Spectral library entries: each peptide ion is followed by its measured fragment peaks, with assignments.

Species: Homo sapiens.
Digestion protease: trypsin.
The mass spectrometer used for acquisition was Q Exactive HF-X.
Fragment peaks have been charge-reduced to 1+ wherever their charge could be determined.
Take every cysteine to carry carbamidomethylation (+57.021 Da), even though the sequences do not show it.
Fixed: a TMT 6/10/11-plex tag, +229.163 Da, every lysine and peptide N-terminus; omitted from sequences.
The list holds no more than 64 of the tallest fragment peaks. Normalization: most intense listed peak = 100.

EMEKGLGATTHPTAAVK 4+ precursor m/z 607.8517
'110.071','100'[Imm-H] '1822.073','75' '376.277','47'[y1] '1375.769','40'[b9] '617.420','40'[y4] '230.171','39'[cleaved tag]
'1274.721','36'[b8] '1476.817','34'[b10] '1665.952','33' '1203.684','33'[b7] '1458.807','32'[b10-H2O] '546.383','31'[y3]
'475.345','26'[y2] '718.468','26'[y5] '815.521','25'[y6] '1448.821','22'[a10] '1357.758','21'[b9-H2O] '1432.788','18'
'171.113','17'[int. GL] '1585.881','17'[a11] '2344.405','16' '1347.772','15'[a9] '1146.661','13'[b6] '1033.578','13'[b5]
'1246.725','12'[a8] '1663.946','12' '181.098','12'[int. PT-H2O] '1331.744','10' '1640.014','10' '1118.666','10'[a6]
'1414.779','9' '473.330','9' '341.183','9'[int. PTAA] '252.135','9'[int. PTA-H2O] '199.108','8'[int. PT] '1107.602','8'
'728.452','8' '270.146','8'[int. PTA] '1440.795','8' '2317.410','7' '636.293','7' '1192.748','6'
'359.214','6'[b1] '235.120','6'[int. HP] '214.128','5' '976.555','5'[b4] '630.332','5' '1613.878','5'[b11]
'1722.055','5' '1321.752','5' '1405.799','4' '1793.965','4'[b13-H2O] '175.119','4' '1428.755','4'
'1356.896','3' '1648.936','3' '1596.869','3' '211.120','3' '173.150','3' '1564.933','3'
'834.396','3' '619.297','3'[b3] '2272.261','3' '173.092','3'[int. AT]
Assignment confidence: very high

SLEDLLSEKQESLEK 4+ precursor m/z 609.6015
'674.358','100'[b4] '230.171','50'[cleaved tag] '787.442','37'[b5] '376.277','26'[y1] '505.319','25'[y2] '1535.873','25'[y9]
'1218.729','17' '705.437','15'[y4] '1103.645','12' '559.330','10'[b3] '430.288','10'[b2] '618.404','9'[y3]
'574.343','8'[int. SEK] '1319.797','8'[y7] '487.308','8'[y2-H2O] '120.081','7' '317.203','6'[b1] '1473.861','6'[b9]
'102.055','6'[Imm-E] '173.129','5'[int. LS-CO] '759.444','5'[a5] '702.400','5'[int. SEKQ] '1448.843','5'[y8] '175.119','5'
'834.480','4'[y5] '1648.957','4'[y10] '831.444','4' '900.527','4'[b6] '1378.744','4' '110.072','3'
'201.124','3'[int. LS] '343.255','3' '313.245','3' '833.463','3' '1445.862','3'[a9] '546.347','3'
'527.376','3' '602.372','3' '591.369','3' '330.271','3' '687.426','3'[y4-H2O] '615.368','3'[int. EKQ]
'684.442','2' '136.076','2' '945.518','2'[y6-NH3] '1381.752','2' '101.071','2'[Imm-Q] '217.082','2'[int. SE]
'759.931','2'[y9-NH3²⁺] '473.330','2' '176.160','2' '816.471','2'[y5-H2O] '173.150','2' '1731.963','2'
'1687.042','2' '486.325','2'[int. KQ] '189.087','2'[int. SE-CO] '188.160','2' '803.450','2' '456.339','2'
'387.273','2' '386.261','2' '402.293','2'[a2] '1242.770','2'
Assignment confidence: very high

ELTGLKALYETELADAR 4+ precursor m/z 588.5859
'1175.801','100' '1171.748','84'[b7] '1100.710','82'[b6] '246.157','66'[y2] '230.171','64'[cleaved tag] '136.076','51'[Imm-Y]
'1284.832','50'[b8] '343.255','44' '734.486','42' '442.324','36' '1018.677','22' '473.329','22'
'376.276','22' '545.305','20'[y5] '636.339','20' '1256.836','18'[a8] '1143.752','18'[a7] '175.119','16'[y1]
'630.367','15'[b4] '432.221','14'[y4] '1447.896','14'[b9] '733.483','13' '1414.823','13' '315.260','13'
'1576.939','12'[b10] '775.396','12'[y7] '735.409','11' '1072.716','9'[a6] '1419.901','9'[a9] '359.214','9'[b1]
'361.184','9'[y3] '102.055','9'[Imm-E] '674.349','8'[y6] '120.081','8' '472.299','8'[b2] '414.328','8'
'833.554','7' '1659.977','7'[b11-H2O] '489.361','7' '143.118','7'[int. GL-CO] '158.093','6'[y1-NH3] '432.249','6'
'229.130','6'[y2-NH3] '110.071','5' '330.271','5' '231.098','5'[int. ET] '1527.907','5' '579.317','5'
'301.208','5' '386.261','5' '904.439','5'[y8] '293.114','5'[int. YE] '578.366','5' '213.087','4'[int. ET-H2O]
'528.372','4'[int. GLK] '214.078','4' '573.346','4'[b3] '203.103','4'[int. ET-CO] '171.113','4'[int. GL] '612.356','4'[b4-H2O]
'1067.504','3'[y9] '1082.699','3'[b6-H2O] '1698.015','3' '1677.988','3'[b11]
Assignment confidence: very high

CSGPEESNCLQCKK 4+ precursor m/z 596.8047
'534.256','100'[b3] '2087.244','83' '230.171','83'[cleaved tag] '1021.625','62'[y4] '893.566','48'[y3] '1134.710','45'[y5]
'2257.471','44' '760.352','42'[b5] '1973.202','33' '1294.740','29'[y6] '552.311','26' '2059.248','23'
'376.277','22'[y1] '2101.347','22' '1004.599','21'[y4-NH3] '1187.774','20' '102.055','20'[Imm-E] '1408.782','19'[y7]
'2321.470','18' '477.234','18'[b2] '733.535','17'[y2] '110.071','17' '1495.815','16'[y8] '889.394','15'[b6]
'390.201','13'[b1] '732.357','12'[a5] '175.119','11' '227.103','11'[int. PE] '516.246','11'[b3-H2O] '133.043','11'[Imm-C(cam)]
'623.385','10' '1119.598','10' '947.549','10' '651.379','10' '1931.121','9' '367.230','9'
'214.278','8' '1945.209','8' '1789.125','8' '2164.340','8' '136.076','8' '1478.794','7'[y8-NH3]
'173.150','7' '1218.668','7' '700.786','7' '1468.763','7' '506.261','6'[a3] '101.071','6'[Imm-Q]
'199.108','6'[int. PE-CO] '979.589','6' '156.124','6' '737.443','6' '1583.789','5' '1358.864','5'
'631.309','5'[b4] '176.160','5' '2070.219','5' '155.126','5' '158.137','5' '175.157','5'
'202.083','5'[int. SN] '2230.450','5' '1339.687','5' '1607.838','4'[y9-NH3]
Assignment confidence: very high

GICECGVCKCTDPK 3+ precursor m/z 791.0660
'473.330','100'[y2] '2371.194','69'[parent] '1898.868','59'[b12] '230.171','42'[cleaved tag] '2216.070','24' '628.388','23'
'1581.989','22' '1741.741','12' '529.320','12' '600.393','11' '1744.748','11' '2214.068','10'
'287.193','9'[b1] '376.277','7'[y1] '372.282','7'[a2] '400.277','6'[b2] '763.459','6' '1005.472','6'[b7]
'906.401','5'[b6] '689.352','5'[b4] '343.255','5' '560.308','4'[b3] '173.150','4' '175.119','3'
'2354.181','3' '894.405','3' '1654.800','3' '472.299','3' '319.210','3' '2142.027','3'
'1971.920','3'[y12] '1425.865','3' '316.202','3' '2281.183','3' '1827.887','3' '188.160','3'
'176.160','2' '1494.767','2'[a9] '1050.495','2' '1522.766','2'[b9] '977.478','2'[a7] '1366.730','2'[y7]
'1881.854','2'[b12-NH3] '1784.845','2' '318.214','2' '472.327','2' '2199.060','2' '315.260','2'
'661.356','2'[a4] '849.438','2'[y5] '155.126','2' '158.136','2' '186.153','2' '1500.595','2'
'2197.056','2' '482.236','2' '1424.865','2' '591.357','2' '1808.862','2' '734.372','2'[int. KCTD]
'763.408','2' '175.157','2' '849.389','2'[b5] '628.345','2'
Assignment confidence: very high